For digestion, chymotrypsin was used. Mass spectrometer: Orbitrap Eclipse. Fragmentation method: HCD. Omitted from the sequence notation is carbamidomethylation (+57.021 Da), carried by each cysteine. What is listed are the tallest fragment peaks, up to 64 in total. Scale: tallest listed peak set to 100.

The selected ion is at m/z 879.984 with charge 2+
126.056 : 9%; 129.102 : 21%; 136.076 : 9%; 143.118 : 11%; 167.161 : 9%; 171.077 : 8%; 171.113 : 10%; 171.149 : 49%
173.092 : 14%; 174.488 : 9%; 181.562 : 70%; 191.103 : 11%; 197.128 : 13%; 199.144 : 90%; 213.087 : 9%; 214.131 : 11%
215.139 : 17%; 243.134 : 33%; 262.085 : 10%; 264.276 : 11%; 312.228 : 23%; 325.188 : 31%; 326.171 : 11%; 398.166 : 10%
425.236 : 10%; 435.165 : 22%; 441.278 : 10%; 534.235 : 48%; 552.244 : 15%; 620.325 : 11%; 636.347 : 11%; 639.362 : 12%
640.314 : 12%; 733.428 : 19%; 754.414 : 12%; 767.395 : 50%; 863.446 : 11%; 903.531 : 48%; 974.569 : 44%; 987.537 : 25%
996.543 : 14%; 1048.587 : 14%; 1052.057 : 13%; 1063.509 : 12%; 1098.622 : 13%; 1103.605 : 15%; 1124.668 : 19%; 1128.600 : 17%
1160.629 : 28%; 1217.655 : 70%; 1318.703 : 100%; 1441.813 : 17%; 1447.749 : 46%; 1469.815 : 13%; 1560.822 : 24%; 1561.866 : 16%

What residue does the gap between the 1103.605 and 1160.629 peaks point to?
gap=57.024; residue=glycine (G); residue mass=57.021

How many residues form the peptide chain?
Residue count: 18.

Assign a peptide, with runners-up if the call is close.
VVLETGGEAGITRSVVAT [99%]

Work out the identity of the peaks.
143.12: internal GI-CO, 171.11: internal GI, 171.15: a2, 173.09: y2-H2O, 191.10: y2, 197.13: internal IT-H2O, 199.14: b2, 215.14: internal IT, 243.13: internal LE, 312.23: b3, 441.28: b4, 733.43: y7, 767.40: b8-H2O, 903.53: y9, 974.57: y10, 1103.61: y11, 1160.63: y12, 1217.66: y13, 1318.70: y14, 1441.81: a15, 1447.75: y15, 1469.82: b15, 1560.82: y16